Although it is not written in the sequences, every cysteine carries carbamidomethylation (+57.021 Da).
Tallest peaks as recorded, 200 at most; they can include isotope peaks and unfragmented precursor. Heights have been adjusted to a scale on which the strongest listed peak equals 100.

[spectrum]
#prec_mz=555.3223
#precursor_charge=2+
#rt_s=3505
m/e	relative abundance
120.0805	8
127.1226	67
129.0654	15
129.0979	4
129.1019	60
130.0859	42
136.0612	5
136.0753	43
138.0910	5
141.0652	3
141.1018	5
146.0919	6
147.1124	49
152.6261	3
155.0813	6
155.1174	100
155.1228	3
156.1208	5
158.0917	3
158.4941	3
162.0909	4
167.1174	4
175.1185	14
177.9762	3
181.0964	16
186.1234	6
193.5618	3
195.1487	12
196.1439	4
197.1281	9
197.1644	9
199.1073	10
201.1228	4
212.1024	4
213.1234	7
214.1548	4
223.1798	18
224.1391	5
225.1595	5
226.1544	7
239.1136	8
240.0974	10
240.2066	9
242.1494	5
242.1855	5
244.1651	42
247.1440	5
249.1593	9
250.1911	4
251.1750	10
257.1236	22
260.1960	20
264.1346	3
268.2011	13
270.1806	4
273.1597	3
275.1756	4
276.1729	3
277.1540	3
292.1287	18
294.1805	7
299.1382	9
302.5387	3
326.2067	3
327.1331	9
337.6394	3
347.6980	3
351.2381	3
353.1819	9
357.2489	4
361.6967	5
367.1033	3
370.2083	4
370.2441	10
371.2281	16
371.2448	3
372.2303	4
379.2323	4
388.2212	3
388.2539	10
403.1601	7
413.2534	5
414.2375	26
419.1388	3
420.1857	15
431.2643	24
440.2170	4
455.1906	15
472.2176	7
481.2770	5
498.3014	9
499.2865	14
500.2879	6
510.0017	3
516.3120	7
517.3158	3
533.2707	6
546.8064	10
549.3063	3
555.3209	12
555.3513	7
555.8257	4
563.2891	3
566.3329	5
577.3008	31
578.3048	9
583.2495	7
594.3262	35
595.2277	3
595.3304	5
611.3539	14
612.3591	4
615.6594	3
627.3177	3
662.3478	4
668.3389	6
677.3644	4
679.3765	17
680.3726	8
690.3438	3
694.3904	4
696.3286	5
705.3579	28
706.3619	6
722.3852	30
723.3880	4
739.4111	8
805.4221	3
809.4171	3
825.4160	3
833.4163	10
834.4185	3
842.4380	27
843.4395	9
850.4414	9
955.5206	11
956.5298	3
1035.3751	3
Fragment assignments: 147.1124 is y1+ | 260.1960 is y2+ | 388.2539 is y3+ | 516.3120 is y4+ | 679.3765 is y5+ | 842.4380 is y6+ | 955.5206 is y7+ | 155.1174 is b1+ | 268.2011 is b2+ | 431.2643 is b3+ | 594.3262 is b4+ | 722.3852 is b5+ | 361.6967 is b5++ | 850.4414 is b6+ | 129.1019 is y1-H2O+ | 130.0859 is y1-NH3+ | 242.1855 is y2-H2O+ | 370.2441 is y3-H2O+ | 371.2281 is y3-NH3+ | 498.3014 is y4-H2O+ | 499.2865 is y4-NH3+ | 662.3478 is y5-NH3+ | 825.4160 is y6-NH3+ | 250.1911 is b2-H2O+ | 251.1750 is b2-NH3+ | 413.2534 is b3-H2O+ | 414.2375 is b3-NH3+ | 577.3008 is b4-NH3+ | 705.3579 is b5-NH3+ | 353.1819 is b5-NH3++ | 833.4163 is b6-NH3+ | 127.1226 is a1+ | 240.2066 is a2+ | 566.3329 is a4+ | 694.3904 is a5+ | 546.8064 is parent-NH3++ | 555.3209 is parent++ | 214.1548 is int. QL-CO | 242.1494 is int. QL | 249.1593 is int. LY-CO | 257.1236 is int. QQ | 264.1346 is int. YQ-CO | 277.1540 is int. LY | 292.1287 is int. YQ | 299.1382 is int. YY-CO | 327.1331 is int. YY | 370.2083 is int. QQL | 420.1857 is int. YQQ | 440.2170 is int. LYY | 455.1906 is int. YYQ | 533.2707 is int. YQQL | 583.2495 is int. YYQQ | 136.0753 is Imm-Y | 156.1208 is b1+ iso1 | 371.2448 is y3-H2O+ iso1 | 372.2303 is y3-NH3+ iso1 | 500.2879 is y4-NH3+ iso1 | 517.3158 is y4+ iso1 | 555.8257 is parent++ iso1 | 578.3048 is b4-NH3+ iso1 | 595.3304 is b4+ iso1 | 706.3619 is b5-NH3+ iso1 | 723.3880 is b5+ iso1 | 834.4185 is b6-NH3+ iso1 | 843.4395 is y6+ iso1 | 956.5298 is y7+ iso1
Candidate: [+26.0157]-KLYYQQLK, 0.90
Modifications: an acetaldehyde adduct on the N-terminus
Theoretical neutral mass: 1108.6281 Da
Cleavages seen: 7 of 7
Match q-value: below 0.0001
From protein: Ubiquitin carboxyl-terminal hydrolase 7 (USP7, Q93009)
Protein positions: 875-882
Order not shown by the fragments: none

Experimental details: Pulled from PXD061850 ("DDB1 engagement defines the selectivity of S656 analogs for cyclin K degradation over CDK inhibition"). Organism: Homo sapiens. The study characterises S656, a molecular glue degrader that drives CRL4-dependent degradation of cyclin K, found in a phenotypic screen of primary acute myeloid leukemia specimens. Whole-proteome mass spectrometry compared OCI-AML5 cells treated for 5 hours with 8 µM S656 or DMSO vehicle in biological triplicate. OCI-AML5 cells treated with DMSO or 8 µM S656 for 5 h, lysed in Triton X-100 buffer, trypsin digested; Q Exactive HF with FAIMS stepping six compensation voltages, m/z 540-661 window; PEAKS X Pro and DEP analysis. Enzymatic digestion was performed using trypsin. Precursors were fragmented using HCD; instrument: Q Exactive HF.